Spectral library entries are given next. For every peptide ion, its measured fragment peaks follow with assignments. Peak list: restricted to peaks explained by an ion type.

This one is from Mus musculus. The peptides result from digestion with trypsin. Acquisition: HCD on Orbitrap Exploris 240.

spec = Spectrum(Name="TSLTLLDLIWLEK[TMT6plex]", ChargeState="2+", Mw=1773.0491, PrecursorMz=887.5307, msms=[(159.091, 208, "Imm-W"), (187.144, 129, "internal LT-CO"), (189.087, 131, "b2"), (197.128, 133, "internal LT-H2O"), (215.139, 191, "internal LT"), (227.175, 111, "internal LL"), (229.118, 79, "internal LD"), (230.170, 999, "tag ion"), (284.160, 277, "b3-H2O"), (302.170, 144, "b3"), (342.202, 178, "internal LLD"), (376.275, 866, "y1"), (385.207, 290, "b4-H2O"), (403.218, 189, "b4"), (443.249, 125, "internal TLLD"), (498.292, 173, "b5-H2O"), (505.317, 563, "y2"), (611.375, 115, "b6-H2O"), (618.401, 591, "y3"), (726.403, 81, "b7-H2O"), (804.481, 955, "y4"), (917.564, 292, "y5"), (1145.675, 156, "y7"), (1258.755, 118, "y8")])
Confidence: high, 99%